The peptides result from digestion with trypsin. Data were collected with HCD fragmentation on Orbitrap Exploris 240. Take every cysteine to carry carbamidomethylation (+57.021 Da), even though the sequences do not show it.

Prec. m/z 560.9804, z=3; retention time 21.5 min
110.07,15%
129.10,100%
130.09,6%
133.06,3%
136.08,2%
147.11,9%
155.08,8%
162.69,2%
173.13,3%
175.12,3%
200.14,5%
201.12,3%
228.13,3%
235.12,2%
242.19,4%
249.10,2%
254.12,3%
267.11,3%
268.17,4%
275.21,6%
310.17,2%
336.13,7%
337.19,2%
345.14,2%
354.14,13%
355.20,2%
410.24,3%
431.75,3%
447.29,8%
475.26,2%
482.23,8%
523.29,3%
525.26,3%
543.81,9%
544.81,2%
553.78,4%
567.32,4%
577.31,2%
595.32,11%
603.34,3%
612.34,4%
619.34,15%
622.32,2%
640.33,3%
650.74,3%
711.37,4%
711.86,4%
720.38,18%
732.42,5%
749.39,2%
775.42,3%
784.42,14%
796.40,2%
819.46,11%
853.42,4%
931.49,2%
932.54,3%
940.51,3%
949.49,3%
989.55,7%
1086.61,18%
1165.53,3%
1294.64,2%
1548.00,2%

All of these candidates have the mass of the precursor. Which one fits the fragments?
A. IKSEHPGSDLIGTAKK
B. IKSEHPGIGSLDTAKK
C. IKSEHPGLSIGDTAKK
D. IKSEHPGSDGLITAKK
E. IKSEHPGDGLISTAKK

Selected: C, IKSEHPGLSIGDTAKK.

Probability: 99%
Assignments: 147.11 [y1], 275.21 [y2], 447.29 [y4], 619.34 [y6], 310.17 [y6++], 732.42 [y7], 819.46 [y8], 410.24 [y8++], 932.54 [y9], 989.55 [y10], 1086.61 [y11], 543.81 [y11++], 612.34 [y12++], 720.38 [y14++], 784.42 [y15++], 242.19 [b2], 595.32 [b5], 749.39 [b7], 431.75 [b8++], 475.26 [b9++], 129.10 [y1-H2O], 130.09 [y1-NH3], 603.34 [y12-H2O++], 711.37 [y14-H2O++], 711.86 [y14-NH3++], 775.42 [y15-H2O++], 577.31 [b5-H2O], 931.49 [b9-H2O], 523.29 [b10-NH3++], 567.32 [a5], 155.08 [internal-PG], 173.13 [internal-LS-CO], 200.14 [internal-AK], 201.12 [internal-LS], 235.12 [internal-HP], 249.10 [internal-EH-H2O], 267.11 [internal-EH], 268.17 [internal-PGL], 336.13 [internal-SEH-H2O], 345.14 [internal-GDTA], 354.14 [internal-SEH], 482.23 [internal-KSEH], 110.07 [imm H]